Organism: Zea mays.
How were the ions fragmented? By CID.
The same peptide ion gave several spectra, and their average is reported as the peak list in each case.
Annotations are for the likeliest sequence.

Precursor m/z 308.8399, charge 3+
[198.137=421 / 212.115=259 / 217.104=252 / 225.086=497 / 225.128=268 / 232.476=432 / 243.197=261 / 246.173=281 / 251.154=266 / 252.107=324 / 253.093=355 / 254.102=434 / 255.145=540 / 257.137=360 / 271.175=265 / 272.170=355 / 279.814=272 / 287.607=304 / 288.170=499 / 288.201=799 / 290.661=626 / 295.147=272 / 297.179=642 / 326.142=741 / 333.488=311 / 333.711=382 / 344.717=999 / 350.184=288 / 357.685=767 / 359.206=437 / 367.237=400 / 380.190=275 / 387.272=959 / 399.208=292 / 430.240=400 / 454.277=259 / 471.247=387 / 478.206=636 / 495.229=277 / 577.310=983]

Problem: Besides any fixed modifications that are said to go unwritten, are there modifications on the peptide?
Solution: No modification to report.

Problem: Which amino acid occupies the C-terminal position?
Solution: That is arginine (R).

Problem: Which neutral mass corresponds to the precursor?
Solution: Neutral mass: 923.498 Da; formula: (m/z − 1.00728) × 3.

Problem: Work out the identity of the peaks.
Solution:
y2 +PR	272.170
y3 +S	359.206
y4 +A	430.240
y5 +F	577.310
y6 2+ +H	357.685
y2-NH3	255.145

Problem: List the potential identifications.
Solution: LPHFASPR - firm

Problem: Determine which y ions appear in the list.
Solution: y2, y3, y4, y5 and y6.

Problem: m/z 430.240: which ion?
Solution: At m/z 430.240 the ion is y4, which denotes the last 4 residues (ASPR), charge 1+.